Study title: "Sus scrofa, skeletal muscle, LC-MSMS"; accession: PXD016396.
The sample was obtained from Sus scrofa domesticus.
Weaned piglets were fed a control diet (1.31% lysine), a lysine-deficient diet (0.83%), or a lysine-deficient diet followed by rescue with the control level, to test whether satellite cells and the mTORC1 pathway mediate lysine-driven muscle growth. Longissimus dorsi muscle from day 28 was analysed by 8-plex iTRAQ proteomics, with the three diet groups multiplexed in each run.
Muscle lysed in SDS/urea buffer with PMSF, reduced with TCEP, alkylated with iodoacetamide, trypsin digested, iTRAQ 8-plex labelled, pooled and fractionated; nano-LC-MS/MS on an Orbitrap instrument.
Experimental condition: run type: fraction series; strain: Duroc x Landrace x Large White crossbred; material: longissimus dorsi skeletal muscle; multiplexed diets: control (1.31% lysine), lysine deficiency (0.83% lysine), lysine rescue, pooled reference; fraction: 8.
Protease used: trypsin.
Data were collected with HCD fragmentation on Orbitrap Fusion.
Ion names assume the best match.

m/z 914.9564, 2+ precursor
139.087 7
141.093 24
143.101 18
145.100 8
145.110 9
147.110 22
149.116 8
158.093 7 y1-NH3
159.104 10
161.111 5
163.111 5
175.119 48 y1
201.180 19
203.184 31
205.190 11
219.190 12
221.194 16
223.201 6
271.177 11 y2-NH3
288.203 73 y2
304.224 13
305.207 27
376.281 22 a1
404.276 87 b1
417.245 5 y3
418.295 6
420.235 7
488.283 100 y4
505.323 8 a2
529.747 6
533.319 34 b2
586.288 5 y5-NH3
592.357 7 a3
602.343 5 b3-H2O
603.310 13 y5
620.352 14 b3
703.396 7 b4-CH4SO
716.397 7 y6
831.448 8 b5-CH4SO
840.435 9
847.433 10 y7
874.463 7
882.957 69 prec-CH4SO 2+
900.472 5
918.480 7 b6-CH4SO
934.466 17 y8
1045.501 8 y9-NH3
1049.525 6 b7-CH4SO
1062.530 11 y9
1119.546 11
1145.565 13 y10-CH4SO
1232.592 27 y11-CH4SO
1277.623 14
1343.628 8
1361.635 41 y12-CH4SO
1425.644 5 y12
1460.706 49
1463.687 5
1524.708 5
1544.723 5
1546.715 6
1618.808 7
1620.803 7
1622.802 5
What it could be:
1. (+304.21)-VESM(+15.99)QSMLDAEIR (prob. 99%)
Calculated monoisotopic mass: 1827.9013 Da
Backbone bonds with an ion: 12 of 12
Precursor neutral mass: 1827.898 Da
Specificity: one end was not made by the enzyme
Stretches of unproven order: none